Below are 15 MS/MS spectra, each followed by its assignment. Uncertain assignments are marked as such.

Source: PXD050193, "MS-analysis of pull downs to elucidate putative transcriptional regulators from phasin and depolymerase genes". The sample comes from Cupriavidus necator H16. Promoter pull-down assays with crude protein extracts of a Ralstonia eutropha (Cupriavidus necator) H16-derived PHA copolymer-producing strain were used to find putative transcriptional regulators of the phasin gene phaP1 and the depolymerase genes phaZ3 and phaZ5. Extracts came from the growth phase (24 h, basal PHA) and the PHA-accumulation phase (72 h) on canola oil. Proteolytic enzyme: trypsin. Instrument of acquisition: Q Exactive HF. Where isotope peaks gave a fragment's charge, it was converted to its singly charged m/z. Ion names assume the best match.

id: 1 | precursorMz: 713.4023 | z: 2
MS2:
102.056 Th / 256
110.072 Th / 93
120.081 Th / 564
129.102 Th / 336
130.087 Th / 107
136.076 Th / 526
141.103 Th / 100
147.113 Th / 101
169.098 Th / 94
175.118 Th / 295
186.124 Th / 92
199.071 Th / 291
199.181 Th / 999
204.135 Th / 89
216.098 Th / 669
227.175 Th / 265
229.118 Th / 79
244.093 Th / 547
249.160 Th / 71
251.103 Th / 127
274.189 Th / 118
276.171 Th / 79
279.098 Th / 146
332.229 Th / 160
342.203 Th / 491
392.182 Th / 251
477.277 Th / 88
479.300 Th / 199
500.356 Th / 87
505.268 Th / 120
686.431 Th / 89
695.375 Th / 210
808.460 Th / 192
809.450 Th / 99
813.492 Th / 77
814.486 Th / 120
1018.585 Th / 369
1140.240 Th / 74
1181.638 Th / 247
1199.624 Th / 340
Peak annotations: 147.113 -> y1 +K, 332.229 -> y2 +K[Carbamidomethyl], 479.300 -> y3 +F, 695.375 -> y5 +SE, 808.460 -> y6 +I, 1199.624 -> y9 +DYI, 227.175 -> b2 +II, 342.203 -> b3 +D, 505.268 -> b4 +Y, 129.102 -> y1-H2O, 130.087 -> y1-NH3, 1181.638 -> y9-H2O, 199.181 -> a2, 229.118 -> int. ID, 251.103 -> int. DY-CO, 279.098 -> int. DY, 392.182 -> int. IDY, 102.056 -> imm. E, 120.081 -> imm. F, 136.076 -> imm. Y
Putative IDs:
1. IIDYIISEFK[Carbamidomethyl]K (prob. 0.75)
2. none of these (prob. 0.25)

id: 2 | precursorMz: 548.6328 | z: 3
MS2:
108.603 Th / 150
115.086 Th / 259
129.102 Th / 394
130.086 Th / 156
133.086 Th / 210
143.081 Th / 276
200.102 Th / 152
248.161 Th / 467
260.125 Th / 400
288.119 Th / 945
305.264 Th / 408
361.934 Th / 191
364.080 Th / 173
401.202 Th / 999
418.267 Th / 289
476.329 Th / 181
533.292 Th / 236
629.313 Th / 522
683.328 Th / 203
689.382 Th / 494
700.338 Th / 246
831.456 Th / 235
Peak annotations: 248.161 -> y2 +TK, 418.267 -> y4 +GL, 533.292 -> y5 +D, 689.382 -> y7 +GV, 831.456 -> y9 +AA, 288.119 -> b2 +[Carbamidomethyl]-TE, 401.202 -> b3 +L, 629.313 -> b5 +ID, 129.102 -> y1-H2O, 130.086 -> y1-NH3, 260.125 -> a2, 115.086 -> int. AA-CO, 143.081 -> int. AA, 200.102 -> int. AAG
Putative IDs:
1. [Carbamidomethyl]-TELIDAIAAGVDGLTK (prob. 0.70)
2. none of these (prob. 0.30)

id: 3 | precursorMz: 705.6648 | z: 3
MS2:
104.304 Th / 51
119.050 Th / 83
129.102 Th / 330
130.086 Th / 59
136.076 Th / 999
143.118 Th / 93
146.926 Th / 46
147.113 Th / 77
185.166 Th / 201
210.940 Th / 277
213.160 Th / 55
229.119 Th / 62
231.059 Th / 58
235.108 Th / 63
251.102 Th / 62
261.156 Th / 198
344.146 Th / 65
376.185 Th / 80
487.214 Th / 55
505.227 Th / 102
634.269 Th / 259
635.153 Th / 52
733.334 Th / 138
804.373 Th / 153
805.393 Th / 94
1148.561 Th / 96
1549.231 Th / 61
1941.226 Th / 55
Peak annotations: 147.113 -> y1 +K, 261.156 -> y3 +GG, 376.185 -> y4 +D, 505.227 -> y5 +E, 634.269 -> y6 +Q[Deamidated], 733.334 -> y7 +V, 804.373 -> y8 +A, 213.160 -> b2 +VL, 1148.561 -> b10, 129.102 -> y1-H2O, 130.086 -> y1-NH3, 487.214 -> y5-H2O, 185.166 -> a2, 229.119 -> int. ID, 231.059 -> int. DD, 235.108 -> int. YA, 344.146 -> int. IDD, 136.076 -> imm. Y
Putative IDs:
1. VLKDEGYIDDYAVQ[Deamidated]EDGGK (prob. 0.99)
Formula: C92H139N21O36 | Protein's organism: Cupriavidus necator

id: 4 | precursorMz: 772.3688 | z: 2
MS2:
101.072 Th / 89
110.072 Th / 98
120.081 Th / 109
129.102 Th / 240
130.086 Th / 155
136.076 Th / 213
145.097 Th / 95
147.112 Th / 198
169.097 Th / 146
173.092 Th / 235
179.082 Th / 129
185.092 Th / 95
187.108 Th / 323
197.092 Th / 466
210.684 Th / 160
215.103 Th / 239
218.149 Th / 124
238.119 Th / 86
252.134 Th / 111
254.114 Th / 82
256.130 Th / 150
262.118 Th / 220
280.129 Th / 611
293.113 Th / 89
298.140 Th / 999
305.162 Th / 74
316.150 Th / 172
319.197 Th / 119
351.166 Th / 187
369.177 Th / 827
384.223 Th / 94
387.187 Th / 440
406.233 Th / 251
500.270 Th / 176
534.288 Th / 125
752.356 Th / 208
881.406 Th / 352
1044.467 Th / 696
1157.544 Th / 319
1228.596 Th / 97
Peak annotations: 147.112 -> y1 +K, 218.149 -> y2 +A, 319.197 -> y3 +T, 406.233 -> y4 +S, 534.288 -> y5 +Q, 752.356 -> y7 +SM, 881.406 -> y8 +E, 1044.467 -> y9 +Y, 1157.544 -> y10 +L, 1228.596 -> y11 +A, 215.103 -> b2 +[Acetyl]-AT, 316.150 -> b3 +T, 387.187 -> b4 +A, 500.270 -> b5 +L, 129.102 -> y1-H2O, 130.086 -> y1-NH3, 197.092 -> b2-H2O, 298.140 -> b3-H2O, 369.177 -> b4-H2O, 187.108 -> a2, 145.097 -> int. TA-CO, 173.092 -> int. TA, 293.113 -> int. YE, 101.072 -> imm. Q, 136.076 -> imm. Y
Putative IDs:
1. [Acetyl]-ATTALYESMQSTAK (prob. 0.90)
Formula: C65H106N16O25S | Protein's organism: Cupriavidus necator

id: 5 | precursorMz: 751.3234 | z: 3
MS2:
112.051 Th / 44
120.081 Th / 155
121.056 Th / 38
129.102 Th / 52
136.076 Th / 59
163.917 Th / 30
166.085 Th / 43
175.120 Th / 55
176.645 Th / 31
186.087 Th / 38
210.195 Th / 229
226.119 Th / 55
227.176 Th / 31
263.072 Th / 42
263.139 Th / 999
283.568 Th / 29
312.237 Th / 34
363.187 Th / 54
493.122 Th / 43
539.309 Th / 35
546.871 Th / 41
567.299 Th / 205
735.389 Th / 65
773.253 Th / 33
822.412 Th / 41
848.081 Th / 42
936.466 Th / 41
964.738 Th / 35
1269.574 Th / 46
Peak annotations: 166.085 -> y1 +F, 263.139 -> y2 +P, 567.299 -> b4, 735.389 -> b6 +PA, 822.412 -> b7 +S, 936.466 -> b8 +N, 539.309 -> a4, 226.119 -> int. PQ, 263.072 -> int. DM[Oxidation], 493.122 -> int. DM[Oxidation]DD, 120.081 -> imm. F
Putative IDs:
1. [Carbamidomethyl]-RPQQPASNGFEDM[Oxidation]DDDIPF (prob. 0.40)
2. none of these (prob. 0.60)

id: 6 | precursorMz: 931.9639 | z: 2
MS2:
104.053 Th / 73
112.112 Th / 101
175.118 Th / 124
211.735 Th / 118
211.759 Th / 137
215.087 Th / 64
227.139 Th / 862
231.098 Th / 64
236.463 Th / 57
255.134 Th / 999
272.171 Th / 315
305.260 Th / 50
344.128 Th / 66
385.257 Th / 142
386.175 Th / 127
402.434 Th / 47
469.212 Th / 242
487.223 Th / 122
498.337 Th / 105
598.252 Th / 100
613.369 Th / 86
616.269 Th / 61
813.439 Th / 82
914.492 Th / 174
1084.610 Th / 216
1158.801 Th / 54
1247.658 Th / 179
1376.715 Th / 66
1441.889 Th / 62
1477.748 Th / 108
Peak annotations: 175.118 -> y1 +R, 272.171 -> y2 +P, 385.257 -> y3 +L, 498.337 -> y4 +I, 613.369 -> y5 +D, 813.439 -> y7 +AE, 914.492 -> y8 +T, 1084.610 -> y10 +GL, 1247.658 -> y11 +Y, 1376.715 -> y12 +E, 1477.748 -> y13 +T, 255.134 -> b2 +[Delta:H(2)C(2)]-DL, 386.175 -> b3 +M, 487.223 -> b4 +T, 616.269 -> b5 +E, 469.212 -> b4-H2O, 598.252 -> b5-H2O, 227.139 -> a2, 231.098 -> int. TE, 104.053 -> imm. M
Putative IDs:
1. [Delta:H(2)C(2)]-DLMTEYGLTAEDILPR (prob. 0.90)
Protein's organism: Cupriavidus necator

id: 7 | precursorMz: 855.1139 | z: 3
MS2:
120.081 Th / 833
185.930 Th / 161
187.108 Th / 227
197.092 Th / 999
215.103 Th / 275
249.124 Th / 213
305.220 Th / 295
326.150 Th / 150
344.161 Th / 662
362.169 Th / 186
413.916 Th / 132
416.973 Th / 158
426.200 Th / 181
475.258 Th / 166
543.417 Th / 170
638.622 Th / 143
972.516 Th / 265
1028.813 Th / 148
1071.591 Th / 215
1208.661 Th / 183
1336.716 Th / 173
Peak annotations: 972.516 -> y9, 1071.591 -> y10 +V, 1208.661 -> y11 +H, 1336.716 -> y12 +Q, 215.103 -> b2 +[Acetyl]-AT, 362.169 -> b3 +F, 475.258 -> b4 +I, 197.092 -> b2-H2O, 344.161 -> b3-H2O, 187.108 -> a2, 249.124 -> int. TF, 426.200 -> int. PDNV, 120.081 -> imm. F
Putative IDs:
1. [Acetyl]-ATFIVDPDNVIQHVSVNNLNVGR (prob. 0.40)
2. none of these (prob. 0.60)

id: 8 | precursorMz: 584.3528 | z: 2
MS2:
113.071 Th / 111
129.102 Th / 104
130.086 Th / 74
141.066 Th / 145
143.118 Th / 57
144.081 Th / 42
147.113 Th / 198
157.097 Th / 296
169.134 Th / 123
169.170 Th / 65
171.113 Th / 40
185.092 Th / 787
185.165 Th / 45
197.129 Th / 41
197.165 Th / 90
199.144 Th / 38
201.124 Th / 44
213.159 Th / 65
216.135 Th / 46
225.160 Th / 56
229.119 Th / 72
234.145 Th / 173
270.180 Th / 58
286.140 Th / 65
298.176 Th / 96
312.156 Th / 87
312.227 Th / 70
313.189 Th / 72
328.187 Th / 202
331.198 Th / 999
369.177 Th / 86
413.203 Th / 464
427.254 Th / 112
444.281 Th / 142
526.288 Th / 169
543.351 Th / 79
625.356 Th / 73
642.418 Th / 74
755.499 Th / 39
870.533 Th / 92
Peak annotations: 147.113 -> y1 +K, 234.145 -> y2 +S, 331.198 -> y3 +P, 444.281 -> y4 +I, 543.351 -> y5 +V, 642.418 -> y6 +V, 755.499 -> y7 +L, 870.533 -> y8 +D, 185.092 -> b2 +[Delta:H(2)C(2)]-TG, 298.176 -> b3 +L, 413.203 -> b4 +D, 526.288 -> b5 +L, 625.356 -> b6 +V, 129.102 -> y1-H2O, 130.086 -> y1-NH3, 216.135 -> y2-H2O, 313.189 -> y3-H2O, 427.254 -> y4-NH3, 157.097 -> a2, 270.180 -> a3, 143.118 -> int. GL-CO, 171.113 -> int. GL, 185.165 -> int. LV-CO, 199.144 -> int. VV, 201.124 -> int. LD-CO, 213.159 -> int. LV, 229.119 -> int. LD, 286.140 -> int. GLD, 312.227 -> int. LVV, 328.187 -> int. DLV
Putative IDs:
1. [Delta:H(2)C(2)]-TGLDLVVIPSK (prob. 0.90)
Protein's organism: Cupriavidus necator

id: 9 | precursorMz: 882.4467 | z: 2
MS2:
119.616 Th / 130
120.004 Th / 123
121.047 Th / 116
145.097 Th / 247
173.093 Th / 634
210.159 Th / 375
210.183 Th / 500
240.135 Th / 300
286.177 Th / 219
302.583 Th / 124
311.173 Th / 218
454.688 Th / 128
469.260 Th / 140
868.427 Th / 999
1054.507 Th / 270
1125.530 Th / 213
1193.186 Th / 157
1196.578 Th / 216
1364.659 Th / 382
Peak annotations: 868.427 -> y8, 1054.507 -> y9 +W, 1125.530 -> y10 +A, 1196.578 -> y11 +A, 1364.659 -> y13 +PA, 173.093 -> b2 +TA, 286.177 -> b3 +L, 145.097 -> a2, 240.135 -> int. PAA
Putative IDs:
1. TALNPAAAWPFPTGN[Ammonia-loss]RP (prob. 0.35)
2. none of these (prob. 0.65)

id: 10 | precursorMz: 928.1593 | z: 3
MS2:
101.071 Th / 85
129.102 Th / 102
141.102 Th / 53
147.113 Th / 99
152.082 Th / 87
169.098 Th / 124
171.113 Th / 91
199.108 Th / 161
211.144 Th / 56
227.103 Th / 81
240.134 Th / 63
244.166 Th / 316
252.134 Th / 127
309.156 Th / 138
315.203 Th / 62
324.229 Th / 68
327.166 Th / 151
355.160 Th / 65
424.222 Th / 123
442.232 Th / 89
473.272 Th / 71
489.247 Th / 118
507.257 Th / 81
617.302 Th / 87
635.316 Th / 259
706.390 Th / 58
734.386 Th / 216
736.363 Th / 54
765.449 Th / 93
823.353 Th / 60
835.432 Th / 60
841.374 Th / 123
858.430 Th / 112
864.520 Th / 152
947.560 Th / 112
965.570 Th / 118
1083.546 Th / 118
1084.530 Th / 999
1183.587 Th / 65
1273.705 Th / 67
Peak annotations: 147.113 -> y1 +K, 244.166 -> y2 +P, 315.203 -> y3 +A, 473.272 -> y5 +SA, 858.430 -> y9, 1084.530 -> y11 +PE, 1183.587 -> y12 +V, 169.098 -> b2 +AP, 240.134 -> b3 +A, 442.232 -> b5 +TT, 765.449 -> b8 +PLL, 864.520 -> b9 +V, 965.570 -> b10 +T, 1273.705 -> b14, 129.102 -> y1-H2O, 424.222 -> b5-H2O, 947.560 -> b10-H2O, 141.102 -> a2, 171.113 -> int. TP-CO, 199.108 -> int. TP, 211.144 -> int. PL, 227.103 -> int. PE, 252.134 -> int. PPG, 309.156 -> int. PPGG, 324.229 -> int. PLL, 327.166 -> int. PTQ, 355.160 -> int. PEGA, 507.257 -> int. PPGGPT, 101.071 -> imm. Q
Putative IDs:
1. APATTPLLVTPPGGPTQVPEGAQQ[Deamidated]SAAPK (prob. 0.50)
2. APATTPLLVTPPGGPTQVPEGAQ[Deamidated]QSAAPK (prob. 0.45)
Same sequence; the site is what is uncertain.
Protein's organism: Cupriavidus necator

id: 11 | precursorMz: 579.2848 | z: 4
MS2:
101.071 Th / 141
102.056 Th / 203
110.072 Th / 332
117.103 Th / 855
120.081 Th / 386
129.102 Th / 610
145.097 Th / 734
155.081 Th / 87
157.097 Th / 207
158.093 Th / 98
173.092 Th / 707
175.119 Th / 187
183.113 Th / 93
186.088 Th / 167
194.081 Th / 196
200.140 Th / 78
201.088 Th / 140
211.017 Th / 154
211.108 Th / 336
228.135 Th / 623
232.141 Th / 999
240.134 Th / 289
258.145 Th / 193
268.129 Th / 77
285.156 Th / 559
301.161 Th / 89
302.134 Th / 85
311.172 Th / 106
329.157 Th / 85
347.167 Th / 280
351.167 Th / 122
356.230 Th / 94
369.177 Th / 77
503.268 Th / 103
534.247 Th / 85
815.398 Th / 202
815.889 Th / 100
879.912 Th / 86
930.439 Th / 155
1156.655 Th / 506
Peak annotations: 175.119 -> y1 +R, 232.141 -> y2 +G, 347.167 -> y3 +N[Deamidated], 503.268 -> y4 +R, 930.439 -> y8, 815.398 -> y15++, 879.912 -> y16++ +E, 228.135 -> b2 +VQ, 285.156 -> b3 +G, 158.093 -> y1-NH3, 329.157 -> y3-H2O, 351.167 -> y6-H2O++, 211.108 -> b2-NH3, 268.129 -> b3-NH3, 200.140 -> a2, 129.102 -> int. GV-CO, 145.097 -> int. TA-CO, 155.081 -> int. TA-H2O, 157.097 -> int. GV, 173.092 -> int. TA, 186.088 -> int. QG, 201.088 -> int. AE, 240.134 -> int. GVT-H2O, 258.145 -> int. GVT, 302.134 -> int. TAE, 101.071 -> imm. Q, 102.056 -> imm. E, 110.072 -> imm. H, 120.081 -> imm. F
Putative IDs:
1. VQGVTAESGGFTIHPNTDRN[Deamidated]GR (prob. 0.90)
Formula: C96H152N32O35 | Protein's organism: Cupriavidus necator

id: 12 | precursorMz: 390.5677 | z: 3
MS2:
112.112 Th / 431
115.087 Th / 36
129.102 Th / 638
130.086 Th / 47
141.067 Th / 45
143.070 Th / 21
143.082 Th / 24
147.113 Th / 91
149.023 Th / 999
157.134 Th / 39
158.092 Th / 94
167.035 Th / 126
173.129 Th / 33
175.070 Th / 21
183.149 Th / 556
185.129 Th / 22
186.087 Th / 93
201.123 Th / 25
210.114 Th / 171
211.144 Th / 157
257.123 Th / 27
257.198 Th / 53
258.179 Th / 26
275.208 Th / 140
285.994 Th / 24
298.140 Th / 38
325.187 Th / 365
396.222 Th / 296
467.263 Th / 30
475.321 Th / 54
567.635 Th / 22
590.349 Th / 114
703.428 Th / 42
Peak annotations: 147.113 -> y1 +K, 275.208 -> y2 +K, 475.321 -> y4 +SI, 590.349 -> y5 +D, 703.428 -> y6 +L, 211.144 -> b2 +[Delta:H(2)C(2)]-AL, 325.187 -> b3 +N, 396.222 -> b4 +A, 467.263 -> b5 +A, 129.102 -> y1-H2O, 130.086 -> y1-NH3, 257.198 -> y2-H2O, 258.179 -> y2-NH3, 183.149 -> a2, 257.123 -> int. NAA
Putative IDs:
1. [Delta:H(2)C(2)]-ALNAALDSIKK (prob. 0.90)
Protein's organism: Cupriavidus necator

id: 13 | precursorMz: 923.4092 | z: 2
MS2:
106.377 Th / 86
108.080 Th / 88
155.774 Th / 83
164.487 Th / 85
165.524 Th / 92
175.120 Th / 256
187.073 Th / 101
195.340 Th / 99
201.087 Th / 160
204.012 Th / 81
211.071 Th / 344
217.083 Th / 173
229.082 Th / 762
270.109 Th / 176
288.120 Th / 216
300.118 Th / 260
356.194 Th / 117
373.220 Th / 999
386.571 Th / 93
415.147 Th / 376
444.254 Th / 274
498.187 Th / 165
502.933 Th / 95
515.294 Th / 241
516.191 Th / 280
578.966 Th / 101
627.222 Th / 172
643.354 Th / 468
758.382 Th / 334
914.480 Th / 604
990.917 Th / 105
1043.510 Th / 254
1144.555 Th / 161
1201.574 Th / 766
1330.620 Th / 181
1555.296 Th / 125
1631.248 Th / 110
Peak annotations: 175.120 -> y1 +R, 373.220 -> y3 +PT, 444.254 -> y4 +A, 515.294 -> y5 +A, 643.354 -> y7 +GA, 758.382 -> y8 +D, 914.480 -> y10 +GV, 1043.510 -> y11 +E, 1144.555 -> y12 +T, 1201.574 -> y13 +G, 1330.620 -> y14 +E, 229.082 -> b2 +[Acetyl]-AD, 300.118 -> b3 +A, 415.147 -> b4 +D, 516.191 -> b5 +T, 356.194 -> y3-NH3, 211.071 -> b2-H2O, 498.187 -> b5-H2O, 627.222 -> b6-H2O, 201.087 -> a2, 187.073 -> int. DA, 217.083 -> int. DT, 270.109 -> int. ADT-H2O, 288.120 -> int. ADT
Putative IDs:
1. [Acetyl]-ADADTEGTEGVDGAAAPTR (prob. 0.90)
Formula: C73H116N22O34 | Protein's organism: Cupriavidus necator

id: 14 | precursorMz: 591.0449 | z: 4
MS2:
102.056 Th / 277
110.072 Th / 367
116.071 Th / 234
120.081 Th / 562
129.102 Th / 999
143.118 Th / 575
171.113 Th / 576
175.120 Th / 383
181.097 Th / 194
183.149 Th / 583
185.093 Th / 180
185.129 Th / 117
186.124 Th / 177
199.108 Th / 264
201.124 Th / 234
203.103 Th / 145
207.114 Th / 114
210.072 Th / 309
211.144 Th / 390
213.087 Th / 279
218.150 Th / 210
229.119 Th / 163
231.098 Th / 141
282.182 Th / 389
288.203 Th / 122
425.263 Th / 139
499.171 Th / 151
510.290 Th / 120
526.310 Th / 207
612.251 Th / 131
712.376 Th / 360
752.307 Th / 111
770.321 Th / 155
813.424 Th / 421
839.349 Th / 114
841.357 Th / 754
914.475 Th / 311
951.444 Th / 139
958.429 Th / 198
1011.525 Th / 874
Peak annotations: 175.120 -> y1 +R, 288.203 -> y2 +L, 425.263 -> y3 +H, 526.310 -> y4 +T, 712.376 -> y6 +GE, 813.424 -> y7 +T, 914.475 -> y8 +T, 1011.525 -> y9 +P, 499.171 -> b4, 612.251 -> b5 +L, 770.321 -> b7 +SA, 841.357 -> b8 +A, 752.307 -> b7-H2O, 282.182 -> int. APL, 510.290 -> int. PLAVE, 102.056 -> imm. E, 110.072 -> imm. H
Putative IDs:
1. SHDHLSAAPLAVEPTTGETHLR, carrying a sodium ion in place of a proton (+21.982 Da) at an undetermined site (prob. 0.90)
Protein's organism: Cupriavidus necator

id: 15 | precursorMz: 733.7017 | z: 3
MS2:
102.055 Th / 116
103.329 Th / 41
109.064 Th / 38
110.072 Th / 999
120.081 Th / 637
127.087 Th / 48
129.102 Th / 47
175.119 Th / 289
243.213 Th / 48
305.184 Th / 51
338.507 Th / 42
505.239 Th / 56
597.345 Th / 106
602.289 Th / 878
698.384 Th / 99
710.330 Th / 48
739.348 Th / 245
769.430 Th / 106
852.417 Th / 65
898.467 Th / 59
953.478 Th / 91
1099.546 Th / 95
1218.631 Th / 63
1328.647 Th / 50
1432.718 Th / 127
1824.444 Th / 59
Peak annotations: 175.119 -> y1 +R, 505.239 -> y4 +NTD, 602.289 -> y5 +P, 739.348 -> y6 +H, 852.417 -> y7 +I, 953.478 -> y8 +T, 597.345 -> b5, 698.384 -> b6 +T, 769.430 -> b7 +A, 898.467 -> b8 +E, 1099.546 -> b11 +SGG, 102.055 -> imm. E, 110.072 -> imm. H, 120.081 -> imm. F
Putative IDs:
1. [Carbamidomethyl]-RVQGVTAESGGFTIHPNTDR (prob. 0.65)
2. none of these (prob. 0.35)